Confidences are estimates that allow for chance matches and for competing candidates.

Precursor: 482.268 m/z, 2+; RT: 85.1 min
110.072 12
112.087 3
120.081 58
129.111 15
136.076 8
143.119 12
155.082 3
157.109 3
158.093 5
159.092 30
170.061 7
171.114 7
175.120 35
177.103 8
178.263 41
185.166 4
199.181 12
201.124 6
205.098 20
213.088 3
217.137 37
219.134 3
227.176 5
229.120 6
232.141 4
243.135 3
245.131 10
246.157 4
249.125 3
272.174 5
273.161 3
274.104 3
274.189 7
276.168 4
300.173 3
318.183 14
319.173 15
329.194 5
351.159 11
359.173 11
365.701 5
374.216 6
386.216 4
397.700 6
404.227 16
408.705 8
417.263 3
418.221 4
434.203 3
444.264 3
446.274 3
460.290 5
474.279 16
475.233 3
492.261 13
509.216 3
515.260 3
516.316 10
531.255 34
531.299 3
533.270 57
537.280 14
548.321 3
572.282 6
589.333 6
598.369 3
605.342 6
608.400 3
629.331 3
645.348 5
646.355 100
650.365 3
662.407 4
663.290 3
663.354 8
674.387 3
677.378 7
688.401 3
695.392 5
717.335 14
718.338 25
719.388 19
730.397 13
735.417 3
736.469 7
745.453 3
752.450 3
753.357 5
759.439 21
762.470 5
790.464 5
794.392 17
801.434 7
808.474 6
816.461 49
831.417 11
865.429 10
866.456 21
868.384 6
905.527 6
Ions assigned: 646.355: y5; 120.081: imm F; 533.270: y4; 816.461: y7; 175.120: y1; 759.439: y6; 205.098: b2; 404.227: y3; 318.183: b3; 177.103: a2; 158.093: y1-NH3; 276.168: y2; 386.216: y3-H2O; 515.260: y4-H2O; 157.109: y1-H2O; 112.087: imm R-NH3; 300.173: b3-H2O; 629.331: y5-NH3
Peptide: FGILEQTR
Certainty: 0.99
Mods: none | Formula: C43H70N12O13 | Share of listed intensity explained: 37% | Taxon: Rhizobium etli | Precursor neutral mass: 962.521 Da | Order not shown by the fragments: none

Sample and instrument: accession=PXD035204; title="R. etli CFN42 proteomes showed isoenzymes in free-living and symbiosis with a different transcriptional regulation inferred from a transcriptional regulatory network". The sample under study is from Rhizobium etli CFN 42. The sample: strain: CFN42; material: bacteroids from root nodules; setting: symbiosis with Phaseolus vulgaris; time: 18 days post-inoculation. Digest: trypsin. Spectra from LTQ, fragmentation method HCD.